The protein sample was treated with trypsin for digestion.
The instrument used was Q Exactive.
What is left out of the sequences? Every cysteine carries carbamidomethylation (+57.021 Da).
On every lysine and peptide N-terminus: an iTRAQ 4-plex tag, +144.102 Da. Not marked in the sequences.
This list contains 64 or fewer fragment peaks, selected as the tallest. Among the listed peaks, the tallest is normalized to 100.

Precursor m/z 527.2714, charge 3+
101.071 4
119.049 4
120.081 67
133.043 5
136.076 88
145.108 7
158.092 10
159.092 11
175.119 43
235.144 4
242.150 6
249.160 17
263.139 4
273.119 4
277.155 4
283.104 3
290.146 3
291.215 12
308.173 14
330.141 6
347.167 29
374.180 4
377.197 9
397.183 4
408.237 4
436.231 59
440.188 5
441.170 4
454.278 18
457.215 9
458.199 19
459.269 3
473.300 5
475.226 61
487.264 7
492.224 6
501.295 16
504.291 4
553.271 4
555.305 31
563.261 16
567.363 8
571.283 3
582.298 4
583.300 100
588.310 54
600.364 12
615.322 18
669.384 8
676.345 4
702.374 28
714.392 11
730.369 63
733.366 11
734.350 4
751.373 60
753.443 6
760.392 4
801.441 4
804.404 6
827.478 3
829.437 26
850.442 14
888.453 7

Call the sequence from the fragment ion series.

The precursor sits at m/z 527.2714 with charge 3+, so the neutral mass is 1578.792 Da.

With water plus a proton (19.018) as the starting point, the y ladder from the C-terminus reads:
y1 175.119: +156.101 = R
y2 290.146: +115.027 = D
y3 347.167: +57.021 = G
y4 475.226: +128.059 = Q
y5 588.310: +113.084 = L/I
y6 751.373: +163.063 = Y
y7 850.442: +99.069 = V
Intact peptide (MH+) less the final y ion: 729.36 = a gap of unknown composition

b series read N-terminus first; origin at a proton (1.007):
b1 308.173: +307.166 = Y with the terminal +144.10
b2 436.231: +128.058 = Q
b3 583.300: +147.069 = F
b4 730.369: +147.069 = F
b5 829.437: +99.068 = V

Sequence matched: YQFFVYLQGDR (theoretical mass 1578.795 Da). The steps do not tell L from I, so the letters chosen there are not shown by the ladders.

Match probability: 99%
Matched peaks: 175.119 y1, 290.146 y2, 347.167 y3, 475.226 y4, 588.310 y5, 751.373 y6, 850.442 y7, 308.173 b1, 436.231 b2, 583.300 b3, 730.369 b4, 829.437 b5, 158.092 y1-NH3, 273.119 y2-NH3, 330.141 y3-NH3, 457.215 y4-H2O, 458.199 y4-NH3, 571.283 y5-NH3, 733.366 y6-H2O, 734.350 y6-NH3, 408.237 a2, 555.305 a3, 702.374 a4, 801.441 a5, 235.144 internal VY-CO, 242.150 internal LQ, 249.160 internal YL-CO, 263.139 internal VY, 277.155 internal YL, 101.071 Q immonium, 120.081 F immonium, 136.076 Y immonium, 145.108 cleaved tag